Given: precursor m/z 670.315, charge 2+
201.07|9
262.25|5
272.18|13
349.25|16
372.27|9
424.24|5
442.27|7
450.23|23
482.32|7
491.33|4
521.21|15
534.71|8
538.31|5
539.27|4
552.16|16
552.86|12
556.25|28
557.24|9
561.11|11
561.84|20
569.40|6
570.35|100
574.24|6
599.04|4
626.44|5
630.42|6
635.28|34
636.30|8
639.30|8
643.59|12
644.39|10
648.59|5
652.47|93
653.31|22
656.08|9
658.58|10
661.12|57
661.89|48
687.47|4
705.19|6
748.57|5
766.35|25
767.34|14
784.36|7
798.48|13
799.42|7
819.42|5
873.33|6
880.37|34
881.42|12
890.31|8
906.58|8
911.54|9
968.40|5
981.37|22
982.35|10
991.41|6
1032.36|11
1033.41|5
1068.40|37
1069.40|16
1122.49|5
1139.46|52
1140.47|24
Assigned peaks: 262.25 = y2, 349.25 = y3, 450.23 = y4, 521.21 = y5, 635.28 = y6, 766.35 = y7, 880.37 = y8, 981.37 = y9, 491.33 = y9²⁺, 1068.40 = y10, 534.71 = y10²⁺, 1139.46 = y11, 570.35 = y11²⁺, 201.07 = b2, 272.18 = b3, 574.24 = b6, 705.19 = b7, 819.42 = b8, 890.31 = b9, 991.41 = b10, 1122.49 = y11-NH3, 442.27 = b5-H2O, 556.25 = b6-H2O, 873.33 = b9-NH3, 661.12 = prec-H2O²⁺, 636.30 = y6+i, 767.34 = y7+i, 881.42 = y8+i, 982.35 = y9+i, 1069.40 = y10+i, 1140.47 = y11+i
Leading candidate: TVASTNMNATSSR, almost certain, 99%
Calculated monoisotopic mass: 1338.6198 Da; Intensity explained: 60%; Bond coverage: 10 of 12; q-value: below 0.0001; Neutral mass: 1338.615 Da

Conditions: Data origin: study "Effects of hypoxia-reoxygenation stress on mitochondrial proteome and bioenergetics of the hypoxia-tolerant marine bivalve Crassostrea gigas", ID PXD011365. The sample was taken from Magallana gigas. Digestion was done with trypsin. Fragment tolerance: 0.5 m/z.